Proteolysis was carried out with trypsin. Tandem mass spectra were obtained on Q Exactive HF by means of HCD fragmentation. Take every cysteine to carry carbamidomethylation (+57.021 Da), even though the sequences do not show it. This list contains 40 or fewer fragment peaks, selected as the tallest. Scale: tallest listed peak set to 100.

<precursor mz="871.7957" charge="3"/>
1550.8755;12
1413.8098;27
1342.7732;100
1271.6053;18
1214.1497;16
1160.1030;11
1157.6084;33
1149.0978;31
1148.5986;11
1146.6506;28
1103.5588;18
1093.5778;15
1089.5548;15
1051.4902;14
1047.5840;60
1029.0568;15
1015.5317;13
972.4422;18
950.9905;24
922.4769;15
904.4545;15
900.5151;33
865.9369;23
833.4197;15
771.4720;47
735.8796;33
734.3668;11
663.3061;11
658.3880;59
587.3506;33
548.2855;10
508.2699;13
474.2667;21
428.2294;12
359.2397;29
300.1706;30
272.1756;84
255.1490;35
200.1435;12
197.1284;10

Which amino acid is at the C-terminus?
R, arginine.

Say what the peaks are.
y3 +ALR at 359.2397 | y4 +D at 474.2667 | y5 +L at 587.3506 | y6 +A at 658.3880 | y7 +L at 771.4720 | y8 +E at 900.5151 | y9 +F at 1047.5840 | y10 +V at 1146.6506 | y12 +PV at 1342.7732 | y13 +A at 1413.8098 | y14 +H at 1550.8755 | y18^2 at 1029.0568 | y19^2 +E at 1093.5778 | y20^2 +Q at 1157.6084 | y21^2 +L at 1214.1497 | b2 +WL at 300.1706 | b3 +Q at 428.2294 | b10 at 1271.6053 | b12^2 +PV at 734.3668 | y20-H2O^2 at 1148.5986 | y20-NH3^2 at 1149.0978 | a2 at 272.1756 | int. PV at 197.1284

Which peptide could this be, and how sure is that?
WLQEYELTHAPVVFELALDALR
Estimated confidence: firm

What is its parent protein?
Phenylalanine--tRNA ligase beta subunit (pheT, Q0KBY8), residues 680 to 701.